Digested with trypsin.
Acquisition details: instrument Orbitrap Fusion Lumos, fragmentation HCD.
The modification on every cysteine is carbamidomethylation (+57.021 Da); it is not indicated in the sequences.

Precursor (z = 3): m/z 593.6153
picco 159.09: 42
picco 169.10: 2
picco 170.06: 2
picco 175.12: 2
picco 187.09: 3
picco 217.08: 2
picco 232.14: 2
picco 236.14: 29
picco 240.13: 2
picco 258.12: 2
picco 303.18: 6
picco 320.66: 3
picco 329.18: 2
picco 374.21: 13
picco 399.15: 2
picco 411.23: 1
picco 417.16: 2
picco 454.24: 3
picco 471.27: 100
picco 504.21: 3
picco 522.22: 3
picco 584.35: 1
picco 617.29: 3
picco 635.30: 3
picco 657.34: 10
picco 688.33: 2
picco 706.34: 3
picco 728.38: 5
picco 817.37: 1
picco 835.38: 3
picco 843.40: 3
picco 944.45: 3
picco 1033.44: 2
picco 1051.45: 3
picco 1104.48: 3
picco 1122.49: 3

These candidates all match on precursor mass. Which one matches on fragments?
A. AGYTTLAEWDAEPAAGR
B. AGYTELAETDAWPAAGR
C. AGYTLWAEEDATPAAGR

Answer B: AGYTELAETDAWPAAGR. Tally of matched b and y ions: 6 for A, 17 for B and 6 for C.

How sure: near certain, 99%
Fragment annotation: 471.27: y5; 159.09: immonium W; 236.14: y5 2+; 374.21: y4; 657.34: y6; 303.18: y3; 728.38: y7; 635.30: b6; 1051.45: b10; 1104.48: b11-H2O; 706.34: b7; 1122.49: b11; 617.29: b6-H2O; 843.40: y8; 320.66: y6-NH3 2+; 454.24: y5-NH3; 504.21: b5-H2O; 835.38: b8; 522.22: b5; 944.45: y9; 175.12: y1; 688.33: b7-H2O; 169.10: int. PA; 329.18: y6 2+; 217.08: int. TD; 258.12: int. AW; 1033.44: b10-H2O; 417.16: int. AETD; 232.14: y2; 240.13: int. PAA; 817.37: b8-H2O